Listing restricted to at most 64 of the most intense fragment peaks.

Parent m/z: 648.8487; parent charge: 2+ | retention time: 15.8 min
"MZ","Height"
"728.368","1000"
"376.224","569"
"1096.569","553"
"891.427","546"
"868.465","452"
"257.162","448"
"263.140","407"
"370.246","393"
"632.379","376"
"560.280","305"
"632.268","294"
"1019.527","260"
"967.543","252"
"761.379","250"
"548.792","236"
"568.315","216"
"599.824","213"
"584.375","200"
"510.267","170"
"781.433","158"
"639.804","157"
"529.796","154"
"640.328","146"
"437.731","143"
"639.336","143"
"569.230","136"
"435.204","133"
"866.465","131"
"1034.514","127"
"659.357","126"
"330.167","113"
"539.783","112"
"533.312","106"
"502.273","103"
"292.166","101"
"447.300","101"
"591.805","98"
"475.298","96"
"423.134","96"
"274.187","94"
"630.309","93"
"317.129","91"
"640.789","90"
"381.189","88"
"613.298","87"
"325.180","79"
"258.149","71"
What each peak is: 274.187 -> y2, 781.433 -> y6, 868.465 -> y7, 1096.569 -> y9, 548.792 -> y9++, 330.167 -> b3, 257.162 -> y2-NH3, 539.783 -> y9-H2O++
Putative peptide: TVEVSEQIHVR
Probability: 0.99
Modified residues: none
Molecular formula: C55H93N17O19
Calculated monoisotopic mass: 1295.6834 Da
Error: -0.4 ppm
Share of listed intensity explained: 21%
Backbone bonds with an ion: 5 of 10
Protein: Adenylate/guanylate cyclase domain protein (MXAN_4188, Q1D4R0)
Protein's organism: Myxococcus xanthus
Observed mass: 1295.683 Da

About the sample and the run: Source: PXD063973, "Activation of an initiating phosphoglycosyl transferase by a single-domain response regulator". Origin (species): Myxococcus xanthus DK 1622. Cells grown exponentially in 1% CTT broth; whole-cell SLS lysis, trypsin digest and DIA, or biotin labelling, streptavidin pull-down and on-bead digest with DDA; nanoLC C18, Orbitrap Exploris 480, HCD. Enzyme: trypsin. Acquisition details: instrument Orbitrap Exploris 480, fragmentation HCD.